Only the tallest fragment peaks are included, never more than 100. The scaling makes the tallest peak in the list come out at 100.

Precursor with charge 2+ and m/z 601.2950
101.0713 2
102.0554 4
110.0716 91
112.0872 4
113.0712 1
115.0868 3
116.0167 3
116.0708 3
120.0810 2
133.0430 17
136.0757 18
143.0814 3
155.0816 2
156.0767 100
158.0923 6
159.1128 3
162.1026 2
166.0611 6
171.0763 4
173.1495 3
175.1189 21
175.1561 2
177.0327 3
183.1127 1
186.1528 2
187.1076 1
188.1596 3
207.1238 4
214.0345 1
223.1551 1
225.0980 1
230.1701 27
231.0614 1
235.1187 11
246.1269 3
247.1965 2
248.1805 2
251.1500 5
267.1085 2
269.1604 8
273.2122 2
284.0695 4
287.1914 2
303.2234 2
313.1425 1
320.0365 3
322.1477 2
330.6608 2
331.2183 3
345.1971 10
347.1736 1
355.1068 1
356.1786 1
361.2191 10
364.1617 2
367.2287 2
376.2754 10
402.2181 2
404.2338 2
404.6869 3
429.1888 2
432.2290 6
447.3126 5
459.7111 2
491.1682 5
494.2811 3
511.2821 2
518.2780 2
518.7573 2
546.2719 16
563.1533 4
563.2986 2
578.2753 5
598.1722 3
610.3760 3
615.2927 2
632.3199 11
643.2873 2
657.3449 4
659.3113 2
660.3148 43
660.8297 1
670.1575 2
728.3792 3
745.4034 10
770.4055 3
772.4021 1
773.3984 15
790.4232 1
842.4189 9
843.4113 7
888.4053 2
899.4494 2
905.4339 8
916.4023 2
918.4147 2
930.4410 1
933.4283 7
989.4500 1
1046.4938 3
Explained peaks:
y1	156.0767
y2	269.1604
y3	429.1888
b1	345.1971
b2	432.2290
b3	546.2719
b4	660.3148
b5	773.3984
b6	933.4283
y2-H2O	251.1500
b4-NH3	643.2873
b6-NH3	916.4023
a2	404.2338
a3	518.2780
a4	632.3199
a5	745.4034
a6	905.4339
immonium H	110.0716
immonium C(cam)	133.0430
whole tag	230.1701
Plausible peptides: {"[TMT6plex]-DSNNLC[Carbamidomethyl]LH": "99%"}
Molecular formula: C46[13C]4H81N14[15N]O17S
Calculated monoisotopic mass: 1200.5760 Da
Precursor error: -0.5 ppm
Intensity explained: 59%
Backbone bonds with an ion: 7 of 7
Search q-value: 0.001
Measured neutral mass: 1200.575 Da
Specificity: one end was not made by the enzyme
Order taken from the database: none

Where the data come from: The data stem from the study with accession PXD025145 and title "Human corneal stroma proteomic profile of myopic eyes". Origin (species): Homo sapiens. Cross-sectional case-control study comparing the corneal stroma proteome of eyes with low versus high myopia, using lenticules removed during small incision lenticule extraction surgery. Nine eyes per group were pooled into three mixtures per group, labelled with TMT and analysed together in one multiplex split into fractions; key proteins were validated by PRM. Sample details: run type: fraction series; material: corneal stroma tissue (surgical lenticule); clinical group: myopia; tmt channels: low myopia (3 pools) and high myopia (3 pools); fraction: fraction 2. The digestion used trypsin. Setup: Q Exactive, HCD.